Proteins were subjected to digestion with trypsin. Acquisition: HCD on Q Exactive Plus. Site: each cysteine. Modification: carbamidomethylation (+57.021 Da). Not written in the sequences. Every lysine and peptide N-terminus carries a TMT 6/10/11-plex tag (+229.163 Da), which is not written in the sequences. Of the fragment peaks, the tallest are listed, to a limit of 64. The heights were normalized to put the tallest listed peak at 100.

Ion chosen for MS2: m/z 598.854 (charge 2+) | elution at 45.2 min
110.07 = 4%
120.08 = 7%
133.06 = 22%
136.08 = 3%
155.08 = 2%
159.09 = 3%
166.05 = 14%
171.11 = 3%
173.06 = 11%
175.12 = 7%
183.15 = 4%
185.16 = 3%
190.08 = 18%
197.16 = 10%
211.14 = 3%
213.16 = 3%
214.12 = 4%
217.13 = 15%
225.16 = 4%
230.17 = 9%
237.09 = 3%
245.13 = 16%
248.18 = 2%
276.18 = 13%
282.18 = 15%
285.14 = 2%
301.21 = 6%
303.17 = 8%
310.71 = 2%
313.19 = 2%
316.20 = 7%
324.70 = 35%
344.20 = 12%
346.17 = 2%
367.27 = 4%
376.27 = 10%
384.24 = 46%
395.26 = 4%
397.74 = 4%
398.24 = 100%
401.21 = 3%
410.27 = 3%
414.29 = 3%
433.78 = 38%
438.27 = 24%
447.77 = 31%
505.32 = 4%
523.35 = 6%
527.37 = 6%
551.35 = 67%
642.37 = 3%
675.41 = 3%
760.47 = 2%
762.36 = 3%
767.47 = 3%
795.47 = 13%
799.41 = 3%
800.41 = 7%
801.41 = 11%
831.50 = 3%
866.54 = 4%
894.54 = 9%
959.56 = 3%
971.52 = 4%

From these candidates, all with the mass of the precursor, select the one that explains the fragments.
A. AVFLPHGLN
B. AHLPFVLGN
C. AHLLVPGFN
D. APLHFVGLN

The answer is B, AHLPFVLGN.

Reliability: 0.99
Ions assigned: [(110.07, "immonium H"), (120.08, "immonium F"), (133.06, "y1+"), (171.11, "internal LG"), (173.06, "y2-NH3+"), (183.15, "internal LP-CO"), (185.16, "internal VL-CO"), (190.08, "y2+"), (211.14, "internal LP"), (213.16, "internal VL"), (217.13, "internal PF-CO"), (230.17, "whole tag"), (245.13, "internal PF"), (301.21, "b1+"), (303.17, "y3+"), (324.70, "b4++"), (344.20, "internal PFV"), (398.24, "b5++"), (410.27, "a2+"), (438.27, "b2+"), (447.77, "b6++"), (523.35, "a3+"), (551.35, "b3+"), (767.47, "a5+"), (795.47, "b5+"), (866.54, "a6+"), (894.54, "b6+")]